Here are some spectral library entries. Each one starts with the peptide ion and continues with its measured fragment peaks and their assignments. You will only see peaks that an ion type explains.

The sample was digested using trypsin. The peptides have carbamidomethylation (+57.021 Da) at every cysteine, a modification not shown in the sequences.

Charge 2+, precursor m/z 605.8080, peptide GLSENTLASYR
329.186 23 int(NTL)
338.180 30 y2
425.209 30 y3
478.241 33 y4-H2O
496.259 41 y4
609.336 100 y5
698.335 25 b7-NH3
710.385 58 y6
806.423 23 y7-H2O
807.406 64 y7-NH3
824.434 58 y7
953.476 35 y8
1022.489 49 y9-H2O
1036.485 10 b10
1040.505 57 y9
Match confidence: confident

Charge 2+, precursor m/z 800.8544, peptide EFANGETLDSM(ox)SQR
444.191 19 b4-H2O
501.209 66 b5-H2O
662.801 20 y12++
663.301 23 y12++ M+1
739.308 100 y6
792.346 21 parent-NH3++
844.378 19 b8-H2O
852.384 31 y7
935.427 19 y8-H2O
953.442 67 y8
1075.502 23 y10-CH4SO
1082.482 21 y9
1139.500 46 y10
1253.537 25 y11
Match confidence: confident